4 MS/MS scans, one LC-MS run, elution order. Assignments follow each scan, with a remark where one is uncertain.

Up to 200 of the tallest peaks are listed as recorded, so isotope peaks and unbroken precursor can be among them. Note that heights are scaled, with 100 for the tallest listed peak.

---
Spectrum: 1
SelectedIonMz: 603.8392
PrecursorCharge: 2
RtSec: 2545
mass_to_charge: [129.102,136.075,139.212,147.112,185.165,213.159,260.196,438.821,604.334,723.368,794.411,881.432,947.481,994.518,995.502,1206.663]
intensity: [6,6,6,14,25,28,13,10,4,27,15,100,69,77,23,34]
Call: VLISAPATGDLK with a sodium ion in place of a proton (+21.982 Da); the site is not settled
P(correct): 0.90
Next best: nothing close
Observed mass: 1205.664 Da
Assignments: 129.102 (y1-H2O); 147.112 (y1); 185.165 (a2); 213.159 (b2); 260.196 (y2); 723.368 (y7); 881.432 (y9); 947.481 (b10); 994.518 (y10); 1206.663 (parent)

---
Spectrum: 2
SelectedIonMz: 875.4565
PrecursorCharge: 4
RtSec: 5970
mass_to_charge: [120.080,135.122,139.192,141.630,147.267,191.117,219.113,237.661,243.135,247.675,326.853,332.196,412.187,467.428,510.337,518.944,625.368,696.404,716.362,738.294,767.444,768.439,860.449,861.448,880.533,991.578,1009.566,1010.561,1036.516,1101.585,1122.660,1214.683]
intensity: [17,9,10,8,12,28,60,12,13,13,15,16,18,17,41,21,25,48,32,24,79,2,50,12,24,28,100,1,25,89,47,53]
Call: FALPNAEVM(ox)IHQPLGGAQGQATEIEIAAN(deam)HILK
P(correct): 0.85
Next best: anything else - 0.15
Matched intensity: 58%; Bond coverage: 9 of 32; Observed mass: 3497.797 Da
Assignments: 120.080 (imm. F); 191.117 (a2); 219.113 (b2); 243.135 (int EI); 332.196 (b3); 510.337 (y4); 625.368 (y5); 696.404 (y6); 767.444 (y7); 860.449 (y16-NH3++); 880.533 (y8); 1009.566 (y9); 1010.561 (y9 isotope); 1122.660 (y10)

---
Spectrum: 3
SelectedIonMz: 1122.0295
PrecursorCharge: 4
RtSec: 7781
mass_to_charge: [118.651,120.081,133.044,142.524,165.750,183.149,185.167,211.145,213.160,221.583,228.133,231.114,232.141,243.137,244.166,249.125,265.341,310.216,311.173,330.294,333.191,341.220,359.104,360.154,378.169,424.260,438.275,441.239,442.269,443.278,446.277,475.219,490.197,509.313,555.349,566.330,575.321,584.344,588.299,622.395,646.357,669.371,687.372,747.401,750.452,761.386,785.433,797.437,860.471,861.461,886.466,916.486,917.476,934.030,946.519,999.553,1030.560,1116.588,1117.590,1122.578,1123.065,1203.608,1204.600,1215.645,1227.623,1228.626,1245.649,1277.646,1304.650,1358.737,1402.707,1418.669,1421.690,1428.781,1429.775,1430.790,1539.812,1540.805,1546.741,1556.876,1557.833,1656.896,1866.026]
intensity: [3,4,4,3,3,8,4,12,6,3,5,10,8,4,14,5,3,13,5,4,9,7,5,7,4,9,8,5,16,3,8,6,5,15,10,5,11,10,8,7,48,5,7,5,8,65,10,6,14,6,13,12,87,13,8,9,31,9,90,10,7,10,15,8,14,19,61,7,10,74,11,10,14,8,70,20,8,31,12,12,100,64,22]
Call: LVAGSGVYIC(cam)NEC(cam)IELC(cam)SEIVEEELAQNTSEAMTELPTPK picked at isotope +1
P(correct): 0.90
Next best: nothing close
Matched intensity: 13%; Bond coverage: 14 of 39; Observed mass: 4484.089 Da (M+1 peak)
Assignments: 133.044 (imm. C(cam)); 185.167 (a2); 213.160 (b2); 244.166 (y2); 341.220 (b4); 424.260 (y4-H2O); 442.269 (y4); 555.349 (y5); 566.330 (b7-H2O); 584.344 (b7); 747.401 (b8); 785.433 (y7); 860.471 (b9); 916.486 (y8); 1203.608 (y11); 1304.650 (y12); 1418.669 (y13); 1546.741 (y14)

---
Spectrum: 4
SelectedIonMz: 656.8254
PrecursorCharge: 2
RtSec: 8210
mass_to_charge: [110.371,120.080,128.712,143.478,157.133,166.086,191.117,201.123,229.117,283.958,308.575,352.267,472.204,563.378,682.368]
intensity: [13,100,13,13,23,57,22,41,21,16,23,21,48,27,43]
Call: DINEISSGIFAF
P(correct): 0.75
Next best: anything else - 0.25
Observed mass: 1311.636 Da
Assignments: 120.080 (imm. F); 166.086 (y1); 201.123 (a2); 229.117 (b2); 472.204 (b4)

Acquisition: The sample is from Staphylococcus aureus. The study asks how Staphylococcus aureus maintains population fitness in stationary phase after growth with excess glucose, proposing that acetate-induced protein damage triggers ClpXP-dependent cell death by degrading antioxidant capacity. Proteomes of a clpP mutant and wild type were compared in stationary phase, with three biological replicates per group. Protein cleavage by trypsin. The instrument was Orbitrap Fusion Lumos.